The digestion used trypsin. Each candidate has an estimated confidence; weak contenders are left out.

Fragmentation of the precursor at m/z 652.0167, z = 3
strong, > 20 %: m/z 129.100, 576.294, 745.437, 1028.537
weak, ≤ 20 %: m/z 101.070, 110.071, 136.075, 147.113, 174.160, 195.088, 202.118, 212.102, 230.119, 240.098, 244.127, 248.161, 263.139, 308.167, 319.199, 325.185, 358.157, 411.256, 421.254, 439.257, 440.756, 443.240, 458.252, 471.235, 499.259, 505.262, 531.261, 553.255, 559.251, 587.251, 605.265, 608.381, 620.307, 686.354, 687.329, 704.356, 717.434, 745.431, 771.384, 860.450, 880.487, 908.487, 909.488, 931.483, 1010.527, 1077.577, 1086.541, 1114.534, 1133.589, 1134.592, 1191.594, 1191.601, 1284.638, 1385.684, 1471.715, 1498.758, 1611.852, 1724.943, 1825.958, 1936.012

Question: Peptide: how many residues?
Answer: 19 residues.

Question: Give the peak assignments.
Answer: 101.070: a_1; 110.071: immonium H; 136.075: immonium Y; 147.113: y_1; 195.088: int. GH; 202.118: a_2; 212.102: b_2-H2O; 244.127: y_5-H2O²⁺; 248.161: y_2; 319.199: y_3; 325.185: b_3-H2O; 421.254: int. LIGH; 439.257: b_4-NH3; 471.235: int. IGHY; 505.262: y_5; 576.294: y_6; 608.381: b_6-H2O; 686.354: y_7-H2O; 687.329: y_7-NH3; 704.356: y_7; 745.437: b_7-H2O; 860.450: y_9; 908.487: b_8-H2O; 909.488: b_8-NH3; 931.483: y_10; 1010.527: y_11-H2O; 1028.537: y_11; 1077.577: b_10-NH3; 1134.592: b_11-NH3; 1191.601: y_12; 1385.684: y_14; 1498.758: y_15; 1611.852: y_16; 1724.943: y_17; 1825.958: y_18

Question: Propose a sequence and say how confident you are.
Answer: {"QTILIGHYPAGVQAGEATK": "99%"}

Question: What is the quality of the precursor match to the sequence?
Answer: Taking 652.0179 as the calculated m/z, the error equals -1.9 ppm.

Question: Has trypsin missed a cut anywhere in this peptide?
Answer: Missed cleavages: none.